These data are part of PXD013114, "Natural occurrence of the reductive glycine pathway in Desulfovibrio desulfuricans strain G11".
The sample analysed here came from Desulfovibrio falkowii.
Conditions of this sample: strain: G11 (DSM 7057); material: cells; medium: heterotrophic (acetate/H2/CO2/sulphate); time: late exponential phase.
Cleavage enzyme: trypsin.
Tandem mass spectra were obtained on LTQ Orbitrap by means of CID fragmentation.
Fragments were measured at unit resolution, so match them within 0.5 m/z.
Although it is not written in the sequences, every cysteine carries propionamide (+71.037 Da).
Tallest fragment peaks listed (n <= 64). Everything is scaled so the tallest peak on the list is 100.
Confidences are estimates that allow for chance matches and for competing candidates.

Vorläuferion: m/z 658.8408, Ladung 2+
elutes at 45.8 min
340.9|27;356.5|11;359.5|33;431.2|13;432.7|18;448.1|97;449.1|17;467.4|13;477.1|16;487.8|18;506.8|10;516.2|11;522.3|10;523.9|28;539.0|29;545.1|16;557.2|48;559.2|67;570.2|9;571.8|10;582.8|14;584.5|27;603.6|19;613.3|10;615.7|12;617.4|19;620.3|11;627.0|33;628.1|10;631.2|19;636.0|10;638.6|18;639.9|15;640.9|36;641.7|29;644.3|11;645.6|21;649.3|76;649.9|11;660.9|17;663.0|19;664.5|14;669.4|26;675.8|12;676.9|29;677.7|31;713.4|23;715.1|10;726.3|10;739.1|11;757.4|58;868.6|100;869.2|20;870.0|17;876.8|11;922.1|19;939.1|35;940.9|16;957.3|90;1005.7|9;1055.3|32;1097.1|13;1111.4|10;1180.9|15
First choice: AATAAEANEIISR (confidence 0.60)
Labelled peaks:
340.9|27 [?];356.5|11 [?];359.5|33 [?];431.2|13 [?];432.7|18 [?];448.1|97 [?];449.1|17 [?];467.4|13 [?];477.1|16 [?];487.8|18 [?];506.8|10 [?];516.2|11 [?];522.3|10 [?];523.9|28 [?];539.0|29 [?];545.1|16 [?];557.2|48 [?];559.2|67 [?];570.2|9 [?];571.8|10 [?];582.8|14 [?];584.5|27 [?];603.6|19 [?];613.3|10 [?];615.7|12 [?];617.4|19 [y5];620.3|11 [?];627.0|33 [?];628.1|10 [?];631.2|19 [?];636.0|10 [?];638.6|18 [?];639.9|15 [?];640.9|36 [?];641.7|29 [?];644.3|11 [?];645.6|21 [?];649.3|76 [?];649.9|11 [parent-H2O 2+];660.9|17 [?];663.0|19 [?];664.5|14 [?];669.4|26 [?];675.8|12 [?];676.9|29 [?];677.7|31 [?];713.4|23 [y6-H2O];715.1|10 [?];726.3|10 [?];739.1|11 [?];757.4|58 [?];868.6|100 [?];869.2|20 [?];870.0|17 [?];876.8|11 [?];922.1|19 [?];939.1|35 [?];940.9|16 [?];957.3|90 [?];1005.7|9 [?];1055.3|32 [b11];1097.1|13 [?];1111.4|10 [?];1180.9|15 [?]